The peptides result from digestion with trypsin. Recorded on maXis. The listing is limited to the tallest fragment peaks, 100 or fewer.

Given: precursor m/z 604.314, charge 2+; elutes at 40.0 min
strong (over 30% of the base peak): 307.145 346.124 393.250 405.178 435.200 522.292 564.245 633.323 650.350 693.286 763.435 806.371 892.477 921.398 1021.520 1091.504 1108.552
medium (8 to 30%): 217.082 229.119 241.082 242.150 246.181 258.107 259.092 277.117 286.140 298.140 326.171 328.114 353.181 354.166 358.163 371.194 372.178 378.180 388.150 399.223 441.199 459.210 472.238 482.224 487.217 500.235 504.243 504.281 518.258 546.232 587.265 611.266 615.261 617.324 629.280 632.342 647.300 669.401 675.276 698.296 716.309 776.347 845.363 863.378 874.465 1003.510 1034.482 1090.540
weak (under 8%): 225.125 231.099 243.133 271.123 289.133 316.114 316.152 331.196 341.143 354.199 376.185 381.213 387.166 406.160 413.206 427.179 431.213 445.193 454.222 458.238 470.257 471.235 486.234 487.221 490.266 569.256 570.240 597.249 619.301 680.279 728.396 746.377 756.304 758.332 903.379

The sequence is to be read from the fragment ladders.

Precursor: m/z 604.314; charge: 2+; neutral mass: 1206.613 Da.

y-ion series, C-terminus onward, starting at 19.018 (water plus a proton):
y2 246.181: +227.163 = perhaps K + V (order unknown)
y3 393.250: +147.069 = F
y4 522.292: +129.042 = E
y5 650.350: +128.058 = Q
y6 763.435: +113.085 = L/I
y7 892.477: +129.042 = E
y8 1021.520: +129.043 = E
y9 1108.552: +87.032 = S
Remainder from the last y ion to MH+: 99.07 = V

b ladder, starting at 1.007 for a proton, read from the N-terminus:
b 316.152: +315.145 = a gap, not read here
b 445.193: +129.041 = E

Sequence with mass gaps: VSEELQEF<227.163>. Mass does not tell L from I, so L stands for either.

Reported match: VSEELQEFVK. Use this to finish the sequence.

227.163 = VK (calculated 227.163)
Its calculated mass is 1206.613 Da, and the precursor gives 1206.613.

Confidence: 0.99
Matched peaks: 246.181 -> y2, 298.140 -> b3-18, 316.152 -> b3, 328.114 -> int SEE-18, 346.124 -> int SEE, 353.181 -> int ELQ-18, 354.166 -> int EEL-18, 371.194 -> int ELQ, 372.178 -> int EEL, 376.185 -> int EFV, 387.166 -> int QEF-18, 393.250 -> y3, 405.178 -> int QEF, 427.179 -> b4-18, 445.193 -> b4, 459.210 -> int SEEL, 500.235 -> int EELQ, 504.243 -> int QEFV, 504.281 -> y4-18, 518.258 -> int LQEF, 522.292 -> y4, 632.342 -> y5-18, 633.323 -> y5-17, 650.350 -> y5, 763.435 -> y6, 874.465 -> y7-18, 892.477 -> y7, 1003.510 -> y8-18, 1021.520 -> y8, 1090.540 -> y9-18, 1108.552 -> y9
Probably mixed in: LGIDLEEGAC(+57.02)K [z=2] - 307.145 -> y2, 378.180 -> y3, 399.223 -> b4, 435.200 -> y4, 564.245 -> y5, 693.286 -> y6, 806.371 -> y7, 921.398 -> y8, 1034.482 -> y9, 1091.504 -> y10